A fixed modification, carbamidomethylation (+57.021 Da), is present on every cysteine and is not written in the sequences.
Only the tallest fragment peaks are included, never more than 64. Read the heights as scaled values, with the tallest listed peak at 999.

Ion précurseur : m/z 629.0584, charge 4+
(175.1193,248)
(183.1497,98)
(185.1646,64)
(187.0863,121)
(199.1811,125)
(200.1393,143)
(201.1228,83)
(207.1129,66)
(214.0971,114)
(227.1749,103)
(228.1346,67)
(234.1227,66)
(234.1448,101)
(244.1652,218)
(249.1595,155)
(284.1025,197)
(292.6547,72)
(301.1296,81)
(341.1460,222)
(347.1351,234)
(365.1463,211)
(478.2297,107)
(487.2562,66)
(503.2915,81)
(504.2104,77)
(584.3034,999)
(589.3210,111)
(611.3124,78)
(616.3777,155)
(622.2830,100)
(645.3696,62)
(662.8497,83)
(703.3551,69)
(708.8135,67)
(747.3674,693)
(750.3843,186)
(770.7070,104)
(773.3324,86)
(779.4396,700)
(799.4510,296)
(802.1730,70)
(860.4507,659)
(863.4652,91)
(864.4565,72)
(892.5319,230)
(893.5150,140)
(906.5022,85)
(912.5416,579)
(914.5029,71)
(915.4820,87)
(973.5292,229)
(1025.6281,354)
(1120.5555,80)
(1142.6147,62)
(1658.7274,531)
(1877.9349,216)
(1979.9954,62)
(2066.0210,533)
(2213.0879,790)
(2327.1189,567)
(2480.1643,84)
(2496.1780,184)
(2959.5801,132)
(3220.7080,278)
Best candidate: WNFSTPRDEFIEQLKEQMSK
Estimated probability: 90%
PTMs: none; Precursor mass error: -0.5 ppm; Matched intensity: 25%; Backbone bonds with an ion: 9 of 19; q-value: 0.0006; Measured neutral mass: 2512.204 Da; Order taken from the database: S4-T5, P6-I11, E12-Q13, E16-M18, S19-K20
Fragment assignments: [(234.1448, "y2"), (284.1025, "b2-NH3"), (301.1296, "b2"), (347.1351, "int QMS"), (487.2562, "y8-H2O²⁺"), (622.2830, "y5"), (750.3843, "y6"), (863.4652, "y7"), (1120.5555, "y9"), (1877.9349, "y15"), (2066.0210, "y17"), (2213.0879, "y18"), (2327.1189, "y19")]

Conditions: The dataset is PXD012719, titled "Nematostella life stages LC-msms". This sample is of Nematostella vectensis origin. Digest: trypsin. The instrument used was Q Exactive. Fragment m/z values are singly charged equivalents where a charge could be assigned, and as recorded otherwise.